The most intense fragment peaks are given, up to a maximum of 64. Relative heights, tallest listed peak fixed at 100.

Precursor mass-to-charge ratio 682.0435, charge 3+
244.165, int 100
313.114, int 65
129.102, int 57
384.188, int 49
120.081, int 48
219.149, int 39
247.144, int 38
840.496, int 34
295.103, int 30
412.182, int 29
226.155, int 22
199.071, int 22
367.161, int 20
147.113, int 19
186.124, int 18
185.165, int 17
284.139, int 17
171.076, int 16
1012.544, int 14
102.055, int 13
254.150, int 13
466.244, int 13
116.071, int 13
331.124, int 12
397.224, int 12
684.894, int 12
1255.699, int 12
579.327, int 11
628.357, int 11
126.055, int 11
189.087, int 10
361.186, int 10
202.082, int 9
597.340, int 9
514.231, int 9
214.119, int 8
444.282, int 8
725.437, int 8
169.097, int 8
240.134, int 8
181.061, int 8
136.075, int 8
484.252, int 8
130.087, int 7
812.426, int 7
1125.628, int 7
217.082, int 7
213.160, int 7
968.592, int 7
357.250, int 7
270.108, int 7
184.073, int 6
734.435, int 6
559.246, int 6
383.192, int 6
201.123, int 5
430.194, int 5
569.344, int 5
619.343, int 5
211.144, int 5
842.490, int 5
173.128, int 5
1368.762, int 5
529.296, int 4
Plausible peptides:
1. ESNVFVIGSE(+14.02)KPWISLPK - fairly high
Modifications: methylation on E10 | Formula: C96H150N22O27 | Mass error: +2.2 ppm | Explained intensity: 73% | Species: Neurospora crassa | Precursor neutral mass: 2043.109 Da | Order not fixed by the main ion series: E1-S2, G8-E10, P12-I14
Marked peaks: 102.055: a1, 120.081: F immonium, 129.102: y1-H2O, 130.087: y1-NH3, 147.113: y1, 173.128: int(IS-CO), 184.073: int(SN-H2O), 185.165: int(VI-CO), 186.124: int(NV-CO), 189.087: a2, 199.071: b2-H2O, 201.123: int(IS), 202.082: int(SN), 211.144: int(LP), 213.160: int(VI), 214.119: int(NV), 217.082: b2, 219.149: int(VF-CO), 226.155: y2-H2O, 244.165: y2, 247.144: int(VF), 284.139: int(PW), 313.114: b3-H2O, 331.124: b3, 357.250: y3, 361.186: int(NVF), 397.224: int(PWI), 412.182: b4-H2O, 430.194: b4, 444.282: y4, 484.252: int(PWIS), 559.246: b5-H2O, 597.340: int(PWISL), 619.343: y11-H2O++, 628.357: y11++, 684.894: y12++, 725.437: y6-H2O, 734.435: y13++, 840.496: y7, 968.592: y8, 1255.699: y11

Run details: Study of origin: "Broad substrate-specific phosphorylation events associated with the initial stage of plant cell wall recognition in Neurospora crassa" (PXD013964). Sample origin: Neurospora crassa. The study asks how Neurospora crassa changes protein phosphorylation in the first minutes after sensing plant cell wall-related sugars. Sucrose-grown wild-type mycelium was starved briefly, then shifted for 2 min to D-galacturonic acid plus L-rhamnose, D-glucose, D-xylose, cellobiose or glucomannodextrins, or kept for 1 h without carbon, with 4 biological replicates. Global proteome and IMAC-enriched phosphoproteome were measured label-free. The sample: strain: FGSC 2489; genotype: wild type; medium: Vogel's salts, pre-grown on 2% sucrose; treatment: glucomannodextrins; dose: 2 mM; time: 2 minute. Digestion enzyme: trypsin. Instrument of acquisition: Q Exactive.